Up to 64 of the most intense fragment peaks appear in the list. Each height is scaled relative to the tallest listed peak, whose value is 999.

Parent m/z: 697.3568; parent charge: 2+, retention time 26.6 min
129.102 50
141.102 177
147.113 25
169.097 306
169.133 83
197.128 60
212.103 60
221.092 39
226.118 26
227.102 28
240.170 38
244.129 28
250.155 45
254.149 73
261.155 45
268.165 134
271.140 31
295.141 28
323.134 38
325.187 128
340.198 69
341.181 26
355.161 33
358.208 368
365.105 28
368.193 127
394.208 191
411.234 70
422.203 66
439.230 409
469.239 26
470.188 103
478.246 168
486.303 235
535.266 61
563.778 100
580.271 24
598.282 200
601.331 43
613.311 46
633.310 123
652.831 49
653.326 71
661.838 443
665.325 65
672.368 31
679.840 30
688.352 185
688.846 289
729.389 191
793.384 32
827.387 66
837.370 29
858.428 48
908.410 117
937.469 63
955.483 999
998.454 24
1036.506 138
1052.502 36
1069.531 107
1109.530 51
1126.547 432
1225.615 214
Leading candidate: APVGNPEGADKPNK (0.99)
Monoisotopic mass: 1392.6997 Da; Precursor mass error: -0.5 ppm; Explained intensity: 92%; Backbone bonds with an ion: 13 of 13; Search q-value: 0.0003; From protein: Fructose-bisphosphate aldolase (FBA1, Q9URB4); Location: 313-326
Matched peaks: y1-H2O at 129.102 | a2 at 141.102 | y1 at 147.113 | b2 at 169.097 | internal PV-CO at 169.133 | internal PV at 197.128 | internal NP at 212.103 | internal PE at 227.102 | a3 at 240.170 | y2-NH3 at 244.129 | b3-H2O at 250.155 | internal PVG at 254.149 | y2 at 261.155 | b3 at 268.165 | internal VGN at 271.140 | b4 at 325.187 | y3-H2O at 340.198 | y3-NH3 at 341.181 | internal PEGA at 355.161 | y3 at 358.208 | internal PVGN at 368.193 | a5 at 411.234 | b5-NH3 at 422.203 | b5 at 439.230 | y9-H2O^2 at 469.239 | internal PEGAD at 470.188 | y9^2 at 478.246 | y4 at 486.303 | y10^2 at 535.266 | y11^2 at 563.778 | internal PEGADK at 598.282 | y5 at 601.331 | y12^2 at 613.311 | y13-H2O^2 at 652.831 | y13-NH3^2 at 653.326 | y13^2 at 661.838 | b7 at 665.325 | y6 at 672.368 | parent-H2O^2 at 688.352 | parent-NH3^2 at 688.846 | y7 at 729.389 | b9 at 793.384 | y8 at 858.428 | b10 at 908.410 | y9-H2O at 937.469 | y9 at 955.483 | b11 at 1036.506 | y10-NH3 at 1052.502 | y10 at 1069.531 | y11-NH3 at 1109.530 | y11 at 1126.547 | y12 at 1225.615

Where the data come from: The biological material was derived from Candida albicans. The sample: strain: SC5314; material: biofilm-derived extracellular vesicles; medium: RPMI 1640 with HEPES; time: 48 h biofilm growth. Digestion enzyme: trypsin. Source instrument: Q Exactive HF.